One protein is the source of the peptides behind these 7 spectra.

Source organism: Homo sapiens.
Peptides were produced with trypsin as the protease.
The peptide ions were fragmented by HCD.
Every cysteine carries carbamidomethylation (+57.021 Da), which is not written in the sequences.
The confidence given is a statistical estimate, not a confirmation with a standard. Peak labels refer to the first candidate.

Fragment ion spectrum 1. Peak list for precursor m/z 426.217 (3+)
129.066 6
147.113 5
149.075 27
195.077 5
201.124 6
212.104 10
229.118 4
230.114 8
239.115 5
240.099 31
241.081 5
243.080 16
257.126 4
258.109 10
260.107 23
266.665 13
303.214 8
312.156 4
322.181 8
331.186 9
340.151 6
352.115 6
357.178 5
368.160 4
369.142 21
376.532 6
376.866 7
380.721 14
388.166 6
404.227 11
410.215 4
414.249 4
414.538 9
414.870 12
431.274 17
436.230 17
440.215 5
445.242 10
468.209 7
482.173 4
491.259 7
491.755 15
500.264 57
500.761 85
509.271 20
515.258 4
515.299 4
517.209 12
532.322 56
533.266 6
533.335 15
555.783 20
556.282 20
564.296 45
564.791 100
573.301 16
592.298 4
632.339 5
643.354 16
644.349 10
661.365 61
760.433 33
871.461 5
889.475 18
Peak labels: 147.113: y1 +K, 303.214: y2 +R, 431.274: y3 +Q, 532.322: y4 +T, 266.665: y4 2+, 661.365: y5 +E, 331.186: y5 2+, 760.433: y6 +V, 380.721: y6 2+, 889.475: y7 +E, 445.242: y7 2+, 509.271: y8 2+ +Q, 573.301: y9 2+ +Q, 260.107: b2 +MQ, 388.166: b3 +Q, 517.209: b4 +E, 414.249: y3-NH3, 515.299: y4-NH3, 643.354: y5-H2O, 322.181: y5-H2O 2+, 871.461: y7-H2O, 500.264: y8-H2O 2+, 500.761: y8-NH3 2+, 564.296: y9-H2O 2+, 564.791: y9-NH3 2+, 243.080: b2-NH3, 201.124: internal EV-CO, 212.104: internal TQ-H2O, 229.118: internal EV, 230.114: internal TQ, 240.099: internal QE-H2O, 257.126: internal QQ, 258.109: internal QE, 357.178: internal QEV, 515.258: internal ETQR
Peptide call: MQQEVETQRK (0.99)

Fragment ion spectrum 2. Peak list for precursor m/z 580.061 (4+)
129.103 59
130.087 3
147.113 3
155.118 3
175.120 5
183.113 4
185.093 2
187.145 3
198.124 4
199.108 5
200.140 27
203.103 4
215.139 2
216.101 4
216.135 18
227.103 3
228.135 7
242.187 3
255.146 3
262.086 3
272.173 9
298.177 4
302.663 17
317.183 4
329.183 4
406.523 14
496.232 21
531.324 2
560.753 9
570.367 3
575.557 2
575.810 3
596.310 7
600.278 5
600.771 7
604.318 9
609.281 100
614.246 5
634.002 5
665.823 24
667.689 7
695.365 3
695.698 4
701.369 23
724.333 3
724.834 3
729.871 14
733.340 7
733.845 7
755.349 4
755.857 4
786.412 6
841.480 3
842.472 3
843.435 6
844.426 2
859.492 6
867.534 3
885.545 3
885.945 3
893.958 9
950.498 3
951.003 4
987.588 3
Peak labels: 175.120: y1 +R, 604.318: y5, 302.663: y5 2+, 496.232: y10 2+, 560.753: y11 2+ +E, 609.281: y12 2+ +P, 406.523: y12 3+, 665.823: y13 2+ +I, 729.871: y14 2+ +K, 786.412: y15 2+ +L, 843.435: y16 2+ +N, 893.958: y17 2+ +T, 596.310: y17 3+, 950.498: y18 2+ +I, 634.002: y18 3+, 667.689: y19 3+ +T, 701.369: y20 3+ +T, 216.135: b2 +SK, 317.183: b3 +T, 859.492: b8, 987.588: b9 +K, 600.278: y12-H2O 2+, 600.771: y12-NH3 2+, 198.124: b2-H2O, 199.108: b2-NH3, 841.480: b8-H2O, 842.472: b8-NH3, 575.557: precursor-H2O 4+, 185.093: internal TT-H2O, 187.145: internal TI-CO, 200.140: internal NL-CO, 203.103: internal TT, 215.139: internal TI, 216.101: internal TN, 227.103: internal PE, 228.135: internal NL, 242.187: internal LK, 329.183: internal ITN, 575.810: precursor-H2O 4+ isotope, 951.003: y18 2+ isotope
Peptide call: SKTTITNLKIPEGGTGDSGRER (0.99)

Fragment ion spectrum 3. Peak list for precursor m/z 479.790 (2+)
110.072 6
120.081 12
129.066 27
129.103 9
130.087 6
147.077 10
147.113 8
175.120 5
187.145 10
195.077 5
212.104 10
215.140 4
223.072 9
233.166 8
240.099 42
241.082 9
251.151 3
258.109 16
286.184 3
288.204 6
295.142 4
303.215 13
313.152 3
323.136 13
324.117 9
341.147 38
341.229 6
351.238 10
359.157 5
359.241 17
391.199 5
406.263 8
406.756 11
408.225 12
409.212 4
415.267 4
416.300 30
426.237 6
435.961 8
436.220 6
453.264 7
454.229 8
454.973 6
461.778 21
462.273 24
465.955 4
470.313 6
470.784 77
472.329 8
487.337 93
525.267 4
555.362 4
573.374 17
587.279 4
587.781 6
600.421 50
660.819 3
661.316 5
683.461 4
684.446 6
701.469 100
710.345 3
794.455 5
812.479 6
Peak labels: 147.113: y1 +K, 303.215: y2 +R, 416.300: y3 +L, 487.337: y4 +A, 600.421: y5 +L, 701.469: y6 +T, 351.238: y6 2+, 415.267: y7 2+ +Q, 258.109: b2 +EQ, 359.157: b3 +T, 129.103: y1-H2O, 130.087: y1-NH3, 470.313: y4-NH3, 683.461: y6-H2O, 684.446: y6-NH3, 406.263: y7-H2O 2+, 406.756: y7-NH3 2+, 240.099: b2-H2O, 241.082: b2-NH3, 341.147: b3-H2O, 454.229: b4-H2O, 525.267: b5-H2O, 794.455: b7-H2O, 470.784: precursor-H2O 2+, 187.145: internal TL-CO, 215.140: internal TL, 341.229: internal ALR
Peptide call: EQTLALRK (0.99)

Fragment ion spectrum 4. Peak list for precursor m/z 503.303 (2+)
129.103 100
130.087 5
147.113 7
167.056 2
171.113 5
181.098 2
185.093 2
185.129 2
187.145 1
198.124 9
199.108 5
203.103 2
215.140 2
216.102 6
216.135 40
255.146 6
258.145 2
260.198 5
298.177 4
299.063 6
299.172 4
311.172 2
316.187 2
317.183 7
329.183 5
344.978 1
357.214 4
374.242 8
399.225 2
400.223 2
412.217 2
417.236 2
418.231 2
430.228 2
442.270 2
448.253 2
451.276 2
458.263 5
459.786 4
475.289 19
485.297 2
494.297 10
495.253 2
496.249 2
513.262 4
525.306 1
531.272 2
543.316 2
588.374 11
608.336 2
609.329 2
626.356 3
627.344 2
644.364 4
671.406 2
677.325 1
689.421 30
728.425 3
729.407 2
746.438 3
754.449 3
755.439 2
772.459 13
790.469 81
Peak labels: 147.113: y1 +K, 260.198: y2 +L, 374.242: y3 +N, 475.289: y4 +T, 588.374: y5 +I, 689.421: y6 +T, 790.469: y7 +T, 459.786: y8 2+ +K, 216.135: b2 +SK, 317.183: b3 +T, 418.231: b4 +T, 129.103: y1-H2O, 130.087: y1-NH3, 357.214: y3-NH3, 458.263: y4-NH3, 671.406: y6-H2O, 772.459: y7-H2O, 451.276: y8-NH3 2+, 198.124: b2-H2O, 199.108: b2-NH3, 299.172: b3-H2O, 400.223: b4-H2O, 494.297: precursor-H2O 2+, 185.093: internal TT-H2O, 187.145: internal TI-CO, 203.103: internal TT, 215.140: internal TI, 298.177: internal TTI-H2O, 311.172: internal ITN-H2O, 316.187: internal TTI, 329.183: internal ITN, 417.236: internal TTIT, 430.228: internal TITN, 442.270: internal ITNL
Peptide call: SKTTITNLK (0.99)

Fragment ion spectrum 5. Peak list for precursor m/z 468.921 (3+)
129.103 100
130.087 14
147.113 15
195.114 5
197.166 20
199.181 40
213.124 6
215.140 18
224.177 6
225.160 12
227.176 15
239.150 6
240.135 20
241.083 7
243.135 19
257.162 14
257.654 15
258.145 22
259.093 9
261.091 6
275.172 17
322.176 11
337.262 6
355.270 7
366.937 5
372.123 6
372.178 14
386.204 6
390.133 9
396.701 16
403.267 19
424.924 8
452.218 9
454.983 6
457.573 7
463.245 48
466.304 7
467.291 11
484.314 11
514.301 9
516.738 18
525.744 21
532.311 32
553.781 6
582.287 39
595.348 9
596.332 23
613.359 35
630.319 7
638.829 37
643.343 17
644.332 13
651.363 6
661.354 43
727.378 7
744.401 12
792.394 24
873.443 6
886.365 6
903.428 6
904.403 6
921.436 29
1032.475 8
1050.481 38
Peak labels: 147.113: y1 +K, 275.172: y2 +Q, 403.267: y3 +K, 532.311: y4 +E, 661.354: y5 +E, 792.394: y6 +M, 396.701: y6 2+, 921.436: y7 +E, 1050.481: y8 +E, 525.744: y8 2+, 582.287: y9 2+ +I, 638.829: y10 2+ +L, 355.270: b3 +KLI, 484.314: b4 +E, 613.359: b5 +E, 744.401: b6 +M, 873.443: b7 +E, 129.103: y1-H2O, 130.087: y1-NH3, 257.162: y2-H2O, 258.145: y2-NH3, 514.301: y4-H2O, 257.654: y4-H2O 2+, 643.343: y5-H2O, 644.332: y5-NH3, 322.176: y5-H2O 2+, 903.428: y7-H2O, 904.403: y7-NH3, 452.218: y7-H2O 2+, 1032.475: y8-H2O, 516.738: y8-H2O 2+, 630.319: y10-NH3 2+, 224.177: b2-H2O, 225.160: b2-NH3, 337.262: b3-H2O, 466.304: b4-H2O, 467.291: b4-NH3, 595.348: b5-H2O, 596.332: b5-NH3, 727.378: b6-NH3, 463.245: precursor-NH3 3+, 199.181: internal LI-CO, 215.140: internal IE-CO, 227.176: internal LI, 241.083: internal EE-H2O, 243.135: internal IE, 259.093: internal EE, 261.091: internal EM, 372.123: internal EEM-H2O, 372.178: internal IEE, 386.204: internal EKQ, 390.133: internal EEM
Peptide call: KLIEEMEEKQK (0.99)

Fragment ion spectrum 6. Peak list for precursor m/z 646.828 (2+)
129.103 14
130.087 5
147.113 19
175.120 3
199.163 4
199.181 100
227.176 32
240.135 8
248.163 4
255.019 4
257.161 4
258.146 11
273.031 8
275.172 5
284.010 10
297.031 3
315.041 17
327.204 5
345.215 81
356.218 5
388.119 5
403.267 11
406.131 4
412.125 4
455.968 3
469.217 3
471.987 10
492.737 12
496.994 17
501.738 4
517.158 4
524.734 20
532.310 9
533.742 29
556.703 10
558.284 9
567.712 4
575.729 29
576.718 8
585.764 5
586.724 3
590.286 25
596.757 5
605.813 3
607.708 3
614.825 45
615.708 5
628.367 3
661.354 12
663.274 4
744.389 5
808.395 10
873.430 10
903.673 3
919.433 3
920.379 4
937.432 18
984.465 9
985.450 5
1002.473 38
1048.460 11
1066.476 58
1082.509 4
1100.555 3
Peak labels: 147.113: y1 +K, 275.172: y2 +Q, 403.267: y3 +K, 532.310: y4 +E, 661.354: y5 +E, 808.395: y6 +M(ox), 937.432: y7 +E, 469.217: y7 2+, 1066.476: y8 +E, 533.742: y8 2+, 590.286: y9 2+ +I, 227.176: b2 +LI, 356.218: b3 +E, 129.103: y1-H2O, 130.087: y1-NH3, 257.161: y2-H2O, 258.146: y2-NH3, 744.389: y6-CH4SO, 873.430: y7-CH4SO, 1002.473: y8-CH4SO, 1048.460: y8-H2O, 524.734: y8-H2O 2+, 558.284: y9-CH4SO 2+, 199.181: a2, 614.825: precursor-CH4SO 2+, 388.119: internal EEM(ox)-H2O, 406.131: internal EEM(ox)
Peptide call: LIEEM(ox)EEKQK (0.99)

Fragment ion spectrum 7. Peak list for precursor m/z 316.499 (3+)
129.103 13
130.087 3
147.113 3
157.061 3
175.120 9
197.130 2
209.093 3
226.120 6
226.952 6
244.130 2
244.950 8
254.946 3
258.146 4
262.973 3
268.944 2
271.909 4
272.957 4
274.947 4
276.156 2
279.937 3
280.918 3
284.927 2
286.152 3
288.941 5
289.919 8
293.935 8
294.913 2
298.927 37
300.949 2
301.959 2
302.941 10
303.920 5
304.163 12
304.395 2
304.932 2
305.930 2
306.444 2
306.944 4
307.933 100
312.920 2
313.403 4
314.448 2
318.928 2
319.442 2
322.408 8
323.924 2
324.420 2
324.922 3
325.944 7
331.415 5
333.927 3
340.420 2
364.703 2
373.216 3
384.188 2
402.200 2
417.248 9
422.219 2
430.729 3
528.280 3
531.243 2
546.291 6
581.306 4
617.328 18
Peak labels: 175.120: y1 +R, 304.163: y2 +E, 417.248: y3 +L, 546.291: y4 +E, 617.328: y5 +A, 373.216: y6 2+ +K, 430.729: y7 2+ +D, 402.200: b4, 531.243: b5 +E, 286.152: y2-H2O, 528.280: y4-H2O, 364.703: y6-NH3 2+, 422.219: y7-NH3 2+, 384.188: b4-H2O
Peptide call: SDKAELER (0.99)

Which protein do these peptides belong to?
Kinesin-like protein KIF16B (KIF16B, Q96L93).

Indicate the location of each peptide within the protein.
SKTTITNLK (31-39), SKTTITNLKIPEGGTGDSGRER (31-52), EQTLALRK (435-442), KLIEEMEEKQK (614-624), LIEEMEEKQK (615-624), SDKAELER (625-632), MQQEVETQRK (633-642).

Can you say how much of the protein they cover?
In residues: 59 of 1317, or 4%.